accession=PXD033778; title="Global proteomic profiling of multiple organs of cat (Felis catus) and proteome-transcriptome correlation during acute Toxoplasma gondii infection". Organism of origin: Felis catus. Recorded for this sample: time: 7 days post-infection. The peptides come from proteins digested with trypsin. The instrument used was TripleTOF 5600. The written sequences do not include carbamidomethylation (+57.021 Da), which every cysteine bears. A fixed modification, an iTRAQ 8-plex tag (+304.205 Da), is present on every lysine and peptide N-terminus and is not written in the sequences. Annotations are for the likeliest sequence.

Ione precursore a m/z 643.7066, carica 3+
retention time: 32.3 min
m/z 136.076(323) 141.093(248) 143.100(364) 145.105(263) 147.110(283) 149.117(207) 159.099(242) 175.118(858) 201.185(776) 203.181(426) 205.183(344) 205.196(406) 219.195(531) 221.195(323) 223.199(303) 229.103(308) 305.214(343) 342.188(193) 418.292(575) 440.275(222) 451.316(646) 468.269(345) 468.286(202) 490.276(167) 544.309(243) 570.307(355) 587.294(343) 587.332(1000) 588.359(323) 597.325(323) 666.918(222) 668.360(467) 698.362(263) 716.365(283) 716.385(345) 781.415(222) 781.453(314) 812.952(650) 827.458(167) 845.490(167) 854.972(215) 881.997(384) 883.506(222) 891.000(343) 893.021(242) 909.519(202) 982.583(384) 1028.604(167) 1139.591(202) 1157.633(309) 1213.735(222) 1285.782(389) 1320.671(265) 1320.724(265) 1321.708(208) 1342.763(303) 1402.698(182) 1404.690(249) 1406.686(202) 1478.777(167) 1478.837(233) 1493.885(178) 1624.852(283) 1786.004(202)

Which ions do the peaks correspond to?
mz,ion
587.332,y5
175.118,y1
668.360,b3
570.307,y5-NH3
468.269,b1
716.385,y6
305.214,intact tag
136.076,imm(Y)
597.325,b2
781.453,b4
1342.763,b6
698.362,y6-H2O
440.275,a1
1213.735,b5
490.276,y4

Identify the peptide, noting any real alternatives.
YEALKEPMIAR (99%)

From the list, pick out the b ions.
b1, b2, b3, b4, b5 and b6.

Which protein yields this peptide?
Spectrin alpha, non-erythrocytic 1 (SPTAN1, A0ABI8AFI9), residues 766 to 776.

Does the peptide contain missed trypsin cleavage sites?
1, C-terminal to K5.